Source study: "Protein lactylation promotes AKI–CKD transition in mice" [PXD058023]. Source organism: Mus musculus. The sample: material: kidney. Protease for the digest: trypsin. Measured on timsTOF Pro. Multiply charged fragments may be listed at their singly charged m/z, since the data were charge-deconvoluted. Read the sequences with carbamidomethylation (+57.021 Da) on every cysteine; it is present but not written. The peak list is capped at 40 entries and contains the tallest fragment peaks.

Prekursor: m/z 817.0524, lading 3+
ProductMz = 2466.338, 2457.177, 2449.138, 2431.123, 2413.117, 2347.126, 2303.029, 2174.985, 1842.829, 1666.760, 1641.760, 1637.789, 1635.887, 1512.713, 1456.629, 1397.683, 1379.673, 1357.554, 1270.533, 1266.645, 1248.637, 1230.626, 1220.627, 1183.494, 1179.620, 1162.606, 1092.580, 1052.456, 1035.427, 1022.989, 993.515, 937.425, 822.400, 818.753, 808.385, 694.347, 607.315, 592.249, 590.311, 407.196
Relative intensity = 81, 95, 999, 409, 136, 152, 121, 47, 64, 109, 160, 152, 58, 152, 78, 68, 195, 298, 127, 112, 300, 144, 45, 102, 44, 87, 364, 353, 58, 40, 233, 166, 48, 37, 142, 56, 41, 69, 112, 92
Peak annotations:
y3	407.196
b11^2+	590.311
y9^2+	592.249
y4	607.315
y5	694.347
y6	808.385
y7	937.425
b9	993.515
y8-17	1035.427
y8	1052.456
b10	1092.580
b11	1179.620
y9	1183.494
b12-18	1248.637
b12	1266.645
y10	1270.533
y11	1357.554
b13-18	1379.673
b13	1397.683
y12	1456.629
b14	1512.713
b15	1641.760
y14	1666.760
b17	1842.829
b20	2303.029
precursor	2449.138
Peptide call: FAQEHVAPLVSSMDENSK(+72.02)MEK 0.90
Mods: lactylation on K18
Formula: C104H165N27O37S2
Mass error: +2.1 ppm
Explained intensity: 75%
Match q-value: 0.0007
Species: Mus musculus
Residues the ladder does not order: F1-A7, P8-L9, M19-E20